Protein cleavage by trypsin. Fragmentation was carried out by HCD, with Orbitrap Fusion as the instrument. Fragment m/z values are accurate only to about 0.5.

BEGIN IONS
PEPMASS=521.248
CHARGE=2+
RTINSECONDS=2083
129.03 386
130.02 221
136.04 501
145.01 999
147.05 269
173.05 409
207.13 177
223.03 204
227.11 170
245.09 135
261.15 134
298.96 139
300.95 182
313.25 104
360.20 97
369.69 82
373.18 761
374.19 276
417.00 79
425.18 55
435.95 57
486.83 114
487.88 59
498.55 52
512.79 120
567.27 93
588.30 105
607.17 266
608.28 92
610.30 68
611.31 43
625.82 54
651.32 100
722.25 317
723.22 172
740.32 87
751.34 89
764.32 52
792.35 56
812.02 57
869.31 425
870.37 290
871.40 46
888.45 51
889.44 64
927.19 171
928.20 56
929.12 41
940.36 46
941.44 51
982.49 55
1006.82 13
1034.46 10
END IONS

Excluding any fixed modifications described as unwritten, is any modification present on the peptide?
The answer is no.

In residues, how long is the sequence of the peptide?
Residue count: 9.

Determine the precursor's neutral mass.
The value is 1040.481 Da, the product of (m/z − 1.00728) and 2.

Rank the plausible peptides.
1) TAFDSFPEK, probability 99%

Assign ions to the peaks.
145.01 -> a2, 373.18 -> y3, 869.31 -> y7, 173.05 -> b2, 129.03 -> y1-H2O, 722.25 -> y6, 870.37 -> y7 M+1, 374.19 -> y3 M+1, 147.05 -> y1, 607.17 -> y5, 723.22 -> y6 M+1, 608.28 -> y5 M+1, 417.00 -> b4-H2O, 940.36 -> y8

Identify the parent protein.
Alpha-1,4 glucan phosphorylase (pygl.S, Q63ZG6), residues 325 to 333; the same sequence is also encoded elsewhere (other genes: 1).

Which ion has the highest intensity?
Identity of m/z 145.01: a2 - the first 2 residues (TA), charge 1+, minus CO.

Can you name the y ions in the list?
y1, y3, y5, y6, y7 and y8.